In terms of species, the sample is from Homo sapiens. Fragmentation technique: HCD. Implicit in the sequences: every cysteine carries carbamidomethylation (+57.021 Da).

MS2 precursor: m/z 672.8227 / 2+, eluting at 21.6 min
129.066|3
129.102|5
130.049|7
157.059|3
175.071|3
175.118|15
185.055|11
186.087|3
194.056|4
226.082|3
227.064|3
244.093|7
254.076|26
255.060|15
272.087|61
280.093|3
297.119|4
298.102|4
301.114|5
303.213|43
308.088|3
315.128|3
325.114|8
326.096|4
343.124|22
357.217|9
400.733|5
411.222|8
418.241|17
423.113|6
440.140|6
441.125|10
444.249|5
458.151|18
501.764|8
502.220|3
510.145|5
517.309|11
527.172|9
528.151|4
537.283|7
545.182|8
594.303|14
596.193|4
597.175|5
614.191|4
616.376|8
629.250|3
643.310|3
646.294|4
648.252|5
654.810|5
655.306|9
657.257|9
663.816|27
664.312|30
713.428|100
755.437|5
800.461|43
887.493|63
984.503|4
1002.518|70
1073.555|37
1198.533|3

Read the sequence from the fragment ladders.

Since the precursor at m/z 672.8227 has charge 2+, its neutral mass is 1343.631 Da.

y series (read from the C-terminus; start 19.018, water plus a proton):
y1 175.118: +156.100 = R
y2 303.213: +128.095 = K
y3 418.241: +115.028 = D
y4 517.309: +99.068 = V
y5 616.376: +99.067 = V
y6 713.428: +97.052 = P
y7 800.461: +87.033 = S
y8 887.493: +87.032 = S
y9 1002.518: +115.025 = D
y10 1073.555: +71.037 = A
Between the last y ion and the whole peptide (MH+): 271.08 = a gap, left open

The b series goes from the N-terminus, and its starting value is a proton (1.007):
b(n) 272.087: +271.080 = a gap, left open
b(n) 343.124: +71.037 = A
b(n) 458.151: +115.027 = D
b(n) 545.182: +87.031 = S

Sequence with mass gaps: [271.080 Da]ADSSPVVDKR.

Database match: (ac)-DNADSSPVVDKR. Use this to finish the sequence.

271.080 = (ac)-DN (calculated 271.080)
Total: 1343.632 Da calculated, 1343.631 Da from the precursor.

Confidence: very high
Fragment annotation: a1+ (130.049); int(SS-H2O) (157.059); int(SS) (175.071); y1+ (175.118); int(NA) (186.087); a2+ (244.093); b2-H2O+ (254.076); b2-NH3+ (255.060); b2+ (272.087); int(NAD) (301.114); y2+ (303.213); a3+ (315.128); b3-H2O+ (325.114); b3-NH3+ (326.096); b3+ (343.124); y6++ (357.217); y7++ (400.733); int(PVVD) (411.222); y3+ (418.241); b4-H2O+ (440.140); b4-NH3+ (441.125); y8++ (444.249); b4+ (458.151); y9++ (501.764); y4+ (517.309); b5-H2O+ (527.172); b5-NH3+ (528.151); y10++ (537.283); b5+ (545.182); y11++ (594.303); y5+ (616.376); prec-H2O++ (663.816); prec-NH3++ (664.312); y6+ (713.428); y7+ (800.461); y8+ (887.493); y9-H2O+ (984.503); y9+ (1002.518); y10+ (1073.555)